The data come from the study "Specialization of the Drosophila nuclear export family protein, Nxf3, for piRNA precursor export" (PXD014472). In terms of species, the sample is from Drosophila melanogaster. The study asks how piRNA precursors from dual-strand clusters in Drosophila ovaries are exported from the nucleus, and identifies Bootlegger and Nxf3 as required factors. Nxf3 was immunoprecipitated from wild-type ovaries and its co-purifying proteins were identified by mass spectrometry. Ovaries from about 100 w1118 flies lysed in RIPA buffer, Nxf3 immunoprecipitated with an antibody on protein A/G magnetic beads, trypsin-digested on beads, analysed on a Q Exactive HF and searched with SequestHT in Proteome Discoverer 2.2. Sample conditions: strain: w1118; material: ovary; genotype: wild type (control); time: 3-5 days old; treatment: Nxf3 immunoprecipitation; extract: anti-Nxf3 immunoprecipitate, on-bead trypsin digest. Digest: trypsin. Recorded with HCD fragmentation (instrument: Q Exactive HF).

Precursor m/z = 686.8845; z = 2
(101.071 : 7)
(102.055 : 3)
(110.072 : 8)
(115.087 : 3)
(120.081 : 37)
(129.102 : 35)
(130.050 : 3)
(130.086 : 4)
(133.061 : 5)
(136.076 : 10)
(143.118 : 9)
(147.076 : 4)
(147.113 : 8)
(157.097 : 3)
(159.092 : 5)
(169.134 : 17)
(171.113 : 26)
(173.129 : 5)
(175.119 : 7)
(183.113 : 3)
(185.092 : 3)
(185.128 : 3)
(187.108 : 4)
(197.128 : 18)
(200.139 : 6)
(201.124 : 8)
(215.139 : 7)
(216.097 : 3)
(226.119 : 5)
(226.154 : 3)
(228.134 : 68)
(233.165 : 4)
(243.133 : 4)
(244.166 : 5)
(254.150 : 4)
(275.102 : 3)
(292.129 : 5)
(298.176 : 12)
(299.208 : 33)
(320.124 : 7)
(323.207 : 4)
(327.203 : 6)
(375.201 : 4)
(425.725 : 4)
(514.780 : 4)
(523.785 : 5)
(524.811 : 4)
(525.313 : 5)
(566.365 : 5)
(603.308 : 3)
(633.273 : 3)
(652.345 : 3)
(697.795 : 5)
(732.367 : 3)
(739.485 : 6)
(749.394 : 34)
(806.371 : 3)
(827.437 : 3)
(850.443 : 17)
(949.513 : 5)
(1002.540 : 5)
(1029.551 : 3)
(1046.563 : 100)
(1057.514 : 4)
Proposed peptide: VAGVPVTPGSYLGR, very high
Modified residues: none | Mass error: +2.5 ppm | Matched intensity: 70% | Backbone bonds with an ion: 8 of 13 | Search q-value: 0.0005 | Neutral mass: 1371.754 Da
Identified fragments:
  175.119 y1
  652.345 y6
  749.394 y7
  375.201 y7(2+)
  850.443 y8
  425.725 y8(2+)
  949.513 y9
  1046.563 y10
  523.785 y10(2+)
  171.113 b2
  228.134 b3
  327.203 b4
  732.367 y7-NH3
  514.780 y10-H2O(2+)
  143.118 a2
  200.139 a3
  299.208 a4
  129.102 int. GV-CO
  157.097 int. GV
  169.134 int. VP-CO
  173.129 int. VT-CO
  183.113 int. VT-H2O
  197.128 int. VP
  201.124 int. VT
  254.150 int. GVP
  298.176 int. PVT
  136.076 imm. Y